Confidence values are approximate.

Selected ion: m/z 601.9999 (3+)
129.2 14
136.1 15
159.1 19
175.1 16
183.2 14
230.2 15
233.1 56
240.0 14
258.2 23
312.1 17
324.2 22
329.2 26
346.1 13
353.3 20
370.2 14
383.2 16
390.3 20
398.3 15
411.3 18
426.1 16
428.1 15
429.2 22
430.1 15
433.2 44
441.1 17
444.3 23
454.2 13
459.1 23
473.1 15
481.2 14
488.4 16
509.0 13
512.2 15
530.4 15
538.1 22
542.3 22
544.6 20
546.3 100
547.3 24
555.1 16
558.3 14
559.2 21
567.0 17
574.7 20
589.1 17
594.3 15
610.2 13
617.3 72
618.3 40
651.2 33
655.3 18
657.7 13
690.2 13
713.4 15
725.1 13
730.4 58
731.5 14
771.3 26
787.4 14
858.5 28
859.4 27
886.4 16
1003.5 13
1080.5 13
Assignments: 233.1 [a2], 329.2 [y3-NH3], 346.1 [y3], 390.3 [b3], 433.2 [y4], 546.3 [y5], 547.3 [y5 iso1], 558.3 [y11^2 or b5-H2O], 594.3 [b11^2], 617.3 [y6], 713.4 [y7-NH3], 730.4 [y7], 731.5 [y7 iso1], 858.5 [y9], 1003.5 [b9]
Peptide call: FIESVLEQGALALSQAK
Confidence: very high
Calculated mass: 1802.9778 Da; Precursor error: +0.0 ppm; Bonds covered: 8 of 16; Stretches of unproven order: F1-E3, S4-Q8, Q15-K17

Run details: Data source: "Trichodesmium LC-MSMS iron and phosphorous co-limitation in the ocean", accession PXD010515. Species sampled: Trichodesmium erythraeum IMS101. The peptides come from proteins digested with trypsin. The mass spectrometer used for acquisition was Orbitrap Fusion. MS2 resolution: low (0.5 m/z tolerance).